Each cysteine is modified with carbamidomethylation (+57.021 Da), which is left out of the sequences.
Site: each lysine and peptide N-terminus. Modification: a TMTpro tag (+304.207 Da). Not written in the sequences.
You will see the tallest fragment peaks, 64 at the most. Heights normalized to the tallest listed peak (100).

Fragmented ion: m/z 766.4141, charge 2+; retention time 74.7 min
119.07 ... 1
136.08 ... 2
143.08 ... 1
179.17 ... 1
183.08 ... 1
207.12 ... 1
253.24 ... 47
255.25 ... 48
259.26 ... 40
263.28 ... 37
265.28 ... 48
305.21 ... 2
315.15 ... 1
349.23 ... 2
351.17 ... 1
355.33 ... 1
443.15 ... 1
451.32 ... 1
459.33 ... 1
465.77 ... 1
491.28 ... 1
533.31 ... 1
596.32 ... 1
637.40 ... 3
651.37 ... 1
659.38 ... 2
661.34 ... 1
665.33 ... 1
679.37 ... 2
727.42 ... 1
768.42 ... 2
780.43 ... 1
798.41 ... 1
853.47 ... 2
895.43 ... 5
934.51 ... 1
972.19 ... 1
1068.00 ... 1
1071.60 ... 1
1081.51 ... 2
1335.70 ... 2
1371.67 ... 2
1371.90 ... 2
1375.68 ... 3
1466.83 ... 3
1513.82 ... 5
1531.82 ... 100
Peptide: GESTTDWK - 55%
Observed mass: 1530.814 Da
Fragment matches:
parent	1531.82
b6	895.43
y2	637.40
whole tag	305.21
b7	1081.51
y4	853.47
b4-H2O	661.34
b2	491.28
y1	451.32

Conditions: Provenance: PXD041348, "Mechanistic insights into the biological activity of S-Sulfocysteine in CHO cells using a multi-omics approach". The sample was obtained from Cricetulus griseus. Proteolysis was carried out with trypsin. Which instrument? timsTOF Pro.